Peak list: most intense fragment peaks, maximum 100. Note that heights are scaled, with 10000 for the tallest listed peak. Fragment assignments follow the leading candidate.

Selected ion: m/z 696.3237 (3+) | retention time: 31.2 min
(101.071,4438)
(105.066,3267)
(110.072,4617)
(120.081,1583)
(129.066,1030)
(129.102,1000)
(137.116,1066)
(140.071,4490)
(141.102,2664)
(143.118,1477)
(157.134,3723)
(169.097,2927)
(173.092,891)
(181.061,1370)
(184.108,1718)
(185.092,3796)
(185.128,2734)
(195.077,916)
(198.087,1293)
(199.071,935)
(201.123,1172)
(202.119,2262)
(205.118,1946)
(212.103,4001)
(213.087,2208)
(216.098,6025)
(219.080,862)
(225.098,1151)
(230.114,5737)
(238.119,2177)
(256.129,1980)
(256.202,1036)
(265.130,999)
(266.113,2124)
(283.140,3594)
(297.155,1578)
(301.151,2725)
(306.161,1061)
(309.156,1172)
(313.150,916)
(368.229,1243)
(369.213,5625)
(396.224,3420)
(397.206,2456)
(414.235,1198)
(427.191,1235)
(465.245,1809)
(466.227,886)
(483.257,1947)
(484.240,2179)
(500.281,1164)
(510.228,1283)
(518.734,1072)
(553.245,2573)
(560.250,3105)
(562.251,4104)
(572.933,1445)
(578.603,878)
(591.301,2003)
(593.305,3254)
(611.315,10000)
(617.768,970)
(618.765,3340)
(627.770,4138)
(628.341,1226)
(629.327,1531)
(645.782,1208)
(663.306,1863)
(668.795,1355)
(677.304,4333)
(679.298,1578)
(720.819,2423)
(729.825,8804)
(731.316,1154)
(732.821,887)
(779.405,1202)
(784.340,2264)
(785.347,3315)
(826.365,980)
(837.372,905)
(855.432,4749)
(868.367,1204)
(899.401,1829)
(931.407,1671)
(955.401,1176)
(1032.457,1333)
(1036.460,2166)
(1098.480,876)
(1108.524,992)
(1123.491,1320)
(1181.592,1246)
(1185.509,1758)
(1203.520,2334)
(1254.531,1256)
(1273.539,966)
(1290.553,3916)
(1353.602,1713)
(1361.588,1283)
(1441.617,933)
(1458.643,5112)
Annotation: b_6-H2O (611.315); y_14^2 (729.825); internal SQ (216.098); b_2 (230.114); y_14 (1458.643); H immonium (110.072); a_1 (101.071); b_2-H2O (212.103); y_12 (1290.553); internal AI-CO (157.134); b_3-H2O (283.140); b_4-H2O (396.224); y_15-NH3^2 (785.347); y_5 (560.250); internal PA (169.097); internal AI (185.128); b_3 (301.151); internal PA-CO (141.102); b_4-NH3 (397.206); y_14-H2O^2 (720.819); y_11 (1203.520); y_7 (784.340); a_2 (202.119); b_2-NH3 (213.087); b_5-NH3 (484.240); internal PAS-H2O (238.119); internal PAS (256.129); b_5-H2O (483.257); y_2 (205.118); y_11-H2O (1185.509); y_8 (931.407); F immonium (120.081); internal QPA (297.155); y_6-H2O (679.298); b_6 (629.327); y_9 (1032.457); internal SQ-H2O (198.087); y_13 (1361.588); internal PASGN (427.191); y_12^2 (645.782); b_8-H2O (779.405); b_4 (414.235); internal IS (201.123); internal SH (225.098); y_14-NH3 (1441.617); internal SQP (313.150); y_16^2 (837.372); internal TA (173.092); internal SM (219.080)
Suggested sequence: QTAISQPASGNTFSHHSMVS
Estimated confidence: high
Other possibilities: none
Theoretical neutral mass: 2085.9538 Da | Precursor error: -2.2 ppm | Measured neutral mass: 2085.949 Da | Order not shown by the fragments: Q1-T2, S5-Q6, G10-N11, S14-H15, H16-M18, V19-S20

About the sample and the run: Organism of origin: Homo sapiens. Conditions of this sample: strain: HEK293; material: cells; extract: total proteome; method: SILAC labelling; fraction: 04. Ions fragmented via HCD.